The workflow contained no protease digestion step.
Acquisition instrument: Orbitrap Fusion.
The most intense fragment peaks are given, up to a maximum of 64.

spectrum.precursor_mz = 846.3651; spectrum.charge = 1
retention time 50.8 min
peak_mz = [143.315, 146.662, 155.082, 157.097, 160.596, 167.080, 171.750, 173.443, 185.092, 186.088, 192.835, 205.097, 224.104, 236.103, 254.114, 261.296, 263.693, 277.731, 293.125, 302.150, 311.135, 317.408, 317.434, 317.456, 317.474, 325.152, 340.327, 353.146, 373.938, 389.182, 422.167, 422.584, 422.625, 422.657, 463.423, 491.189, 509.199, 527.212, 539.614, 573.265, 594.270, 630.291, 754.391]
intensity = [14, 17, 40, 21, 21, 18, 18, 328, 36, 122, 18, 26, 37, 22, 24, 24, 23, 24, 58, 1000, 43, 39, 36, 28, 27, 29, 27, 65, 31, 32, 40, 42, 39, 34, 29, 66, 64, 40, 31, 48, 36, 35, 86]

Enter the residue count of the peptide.
Number of residues: 8.

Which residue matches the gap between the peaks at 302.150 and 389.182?
Delta = 87.032; match: serine (S) (residue mass 87.032).

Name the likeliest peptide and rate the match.
SEGPSSPW [0.99]

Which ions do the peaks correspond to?
int(GP) 155.082, int(PS-CO) 157.097, int(PS-H2O) 167.080, int(PS) 185.092, y1 205.097, y2 302.150, b4-H2O 353.146, y3 389.182, b6-H2O 527.212, y5 573.265, y6 630.291

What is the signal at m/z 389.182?
m/z 389.182 is identified as y3, representing the last 3 residues (SPW), charge 1+.

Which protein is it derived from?
Uncharacterized protein C15orf39 (C15orf39, Q6ZRI6), residues 243 to 250.

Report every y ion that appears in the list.
y1, y2, y3, y5 and y6.